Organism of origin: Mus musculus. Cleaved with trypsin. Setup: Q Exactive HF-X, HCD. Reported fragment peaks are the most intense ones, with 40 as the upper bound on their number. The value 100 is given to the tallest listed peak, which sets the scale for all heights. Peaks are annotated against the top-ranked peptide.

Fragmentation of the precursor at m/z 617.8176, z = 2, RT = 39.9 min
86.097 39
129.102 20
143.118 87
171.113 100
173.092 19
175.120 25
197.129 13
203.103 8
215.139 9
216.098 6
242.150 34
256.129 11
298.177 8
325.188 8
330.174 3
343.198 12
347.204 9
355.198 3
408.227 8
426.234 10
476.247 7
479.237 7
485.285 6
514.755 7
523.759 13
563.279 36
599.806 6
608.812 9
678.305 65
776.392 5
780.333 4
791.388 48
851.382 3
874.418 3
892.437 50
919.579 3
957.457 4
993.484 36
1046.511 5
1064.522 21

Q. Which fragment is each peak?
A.
| m/z | ion |
|---|---|
| 86.097 | imm(L/I) |
| 143.118 | a2 |
| 171.113 | b2 |
| 173.092 | int AT |
| 175.120 | y1 |
| 197.129 | int TL-H2O |
| 203.103 | int TT |
| 215.139 | int TL |
| 242.150 | b3 |
| 325.188 | b4-H2O |
| 330.174 | y3-NH3 |
| 343.198 | b4 |
| 347.204 | y3 |
| 426.234 | b5-H2O |
| 476.247 | y4 |
| 523.759 | y10-H2O 2+ |
| 563.279 | y5 |
| 608.812 | precursor-H2O 2+ |
| 678.305 | y6 |
| 791.388 | y7 |
| 892.437 | y8 |
| 993.484 | y9 |
| 1046.511 | y10-H2O |
| 1064.522 | y10 |

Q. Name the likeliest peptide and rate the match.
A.
- GLATTLDSETAR (prob. 0.99)

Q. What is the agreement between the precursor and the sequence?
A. Theoretical m/z 617.8173; mass error +0.4 ppm.

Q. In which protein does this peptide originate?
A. SKA complex subunit 3 (Ska3, Q8C263), residues 13 to 24.